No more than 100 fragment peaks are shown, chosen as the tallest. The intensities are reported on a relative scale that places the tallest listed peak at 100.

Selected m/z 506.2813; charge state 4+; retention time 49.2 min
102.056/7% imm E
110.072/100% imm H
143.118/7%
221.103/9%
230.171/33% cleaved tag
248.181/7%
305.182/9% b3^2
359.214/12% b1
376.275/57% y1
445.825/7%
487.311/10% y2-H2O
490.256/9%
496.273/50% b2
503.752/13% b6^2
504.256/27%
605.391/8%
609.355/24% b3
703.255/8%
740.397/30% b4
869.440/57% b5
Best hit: [TMT6plex]-EHIMEHLEGIVEK[TMT6plex] (firm, 99%)
Modified residues: a TMT 6/10/11-plex tag on the N-terminus and a TMT 6/10/11-plex tag on K13
Calculated mass: 2021.1021 Da
Mass error: -3.0 ppm
Share of listed intensity explained: 83%
Bonds covered: 7 of 12
Source protein: Mcfd2 protein (mcfd2, Q5XJ39)
Protein's organism: Danio rerio
Precursor neutral mass: 2021.096 Da
Order not fixed by the main ion series: L7-E12

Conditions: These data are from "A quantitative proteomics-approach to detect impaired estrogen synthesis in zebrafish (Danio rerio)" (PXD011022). Species of origin: Danio rerio. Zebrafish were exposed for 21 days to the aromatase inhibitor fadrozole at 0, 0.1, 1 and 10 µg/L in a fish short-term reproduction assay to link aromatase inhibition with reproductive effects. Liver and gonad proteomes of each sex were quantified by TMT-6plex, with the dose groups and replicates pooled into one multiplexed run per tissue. Conditions of this sample: material: liver; time: 21 days exposure. Proteolysis was carried out with trypsin. MS/MS acquired on Q Exactive.